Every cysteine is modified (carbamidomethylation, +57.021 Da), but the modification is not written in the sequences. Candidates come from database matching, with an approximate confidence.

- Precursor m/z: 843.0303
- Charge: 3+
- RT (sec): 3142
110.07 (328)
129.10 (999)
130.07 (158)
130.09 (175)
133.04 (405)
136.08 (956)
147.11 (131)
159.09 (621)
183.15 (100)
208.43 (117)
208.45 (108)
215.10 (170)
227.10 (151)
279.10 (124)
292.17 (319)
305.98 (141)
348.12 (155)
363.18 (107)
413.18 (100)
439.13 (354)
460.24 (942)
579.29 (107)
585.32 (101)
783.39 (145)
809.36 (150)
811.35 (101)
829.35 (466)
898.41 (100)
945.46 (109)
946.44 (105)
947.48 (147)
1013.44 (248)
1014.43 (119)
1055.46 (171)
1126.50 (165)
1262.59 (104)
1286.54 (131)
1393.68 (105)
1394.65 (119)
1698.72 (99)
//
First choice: YDCYKVPEWCLDDWHPSEK [99%]
Chemical formula: C114H155N27O35S2 | Theoretical neutral mass: 2526.0620 Da | Precursor mass error: +2.8 ppm | Intensity explained: 79% | Bond coverage: 12 of 18 | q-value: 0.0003 | Protein match: NADH dehydrogenase [ubiquinone] 1 beta subcomplex subunit 9 (NDUFB9, Q9Y6M9) | Protein positions: 94-112
What each peak is:
* 129.10 = y1-H2O
* 136.08 = Imm-Y
* 460.24 = y4
* 159.09 = Imm-W
* 829.35 = b6
* 133.04 = Imm-C(cam)
* 439.13 = b3
* 110.07 = Imm-H
* 292.17 = internal YK
* 1013.44 = y8
* 130.09 = y1-NH3
* 1055.46 = b8
* 1126.50 = y9
* 227.10 = internal PE
* 783.39 = y6
* 147.11 = y1
* 1286.54 = y10
* 279.10 = b2
* 579.29 = y5-H2O
* 363.18 = y3
* 811.35 = b6-H2O
* 898.41 = y7
* 413.18 = internal PEW
* 1698.72 = y13

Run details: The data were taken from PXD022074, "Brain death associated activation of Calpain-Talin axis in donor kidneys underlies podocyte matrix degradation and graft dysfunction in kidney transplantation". Sample organism: Homo sapiens. Sample conditions: run type: fraction series; material: kidney cortex biopsy, pooled; fraction: gel slice 20. enzyme=trypsin. Instrument used: Q Exactive HF.